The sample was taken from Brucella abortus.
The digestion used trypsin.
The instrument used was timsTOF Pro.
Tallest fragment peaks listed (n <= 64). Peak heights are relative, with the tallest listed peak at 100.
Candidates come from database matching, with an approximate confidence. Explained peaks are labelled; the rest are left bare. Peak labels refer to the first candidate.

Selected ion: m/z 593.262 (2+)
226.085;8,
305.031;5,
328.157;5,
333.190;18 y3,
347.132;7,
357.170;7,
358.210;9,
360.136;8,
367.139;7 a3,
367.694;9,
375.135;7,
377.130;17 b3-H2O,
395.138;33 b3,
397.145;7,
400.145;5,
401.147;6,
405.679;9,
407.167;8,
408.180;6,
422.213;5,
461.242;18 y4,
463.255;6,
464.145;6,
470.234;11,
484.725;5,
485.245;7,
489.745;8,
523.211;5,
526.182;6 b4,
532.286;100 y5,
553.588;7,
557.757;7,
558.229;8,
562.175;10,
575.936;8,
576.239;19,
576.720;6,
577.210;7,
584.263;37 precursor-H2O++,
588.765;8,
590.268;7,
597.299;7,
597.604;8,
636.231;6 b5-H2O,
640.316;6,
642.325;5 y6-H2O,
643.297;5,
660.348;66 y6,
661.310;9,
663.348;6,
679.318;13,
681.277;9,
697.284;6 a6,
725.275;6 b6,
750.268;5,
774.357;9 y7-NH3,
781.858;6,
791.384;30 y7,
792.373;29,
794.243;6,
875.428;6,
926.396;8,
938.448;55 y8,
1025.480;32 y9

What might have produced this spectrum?
- C(+57.02)SFMQAQASR, 0.99

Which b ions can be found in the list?
b3, b4 and b6.

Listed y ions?
y3, y4, y5, y6, y7, y8 and y9.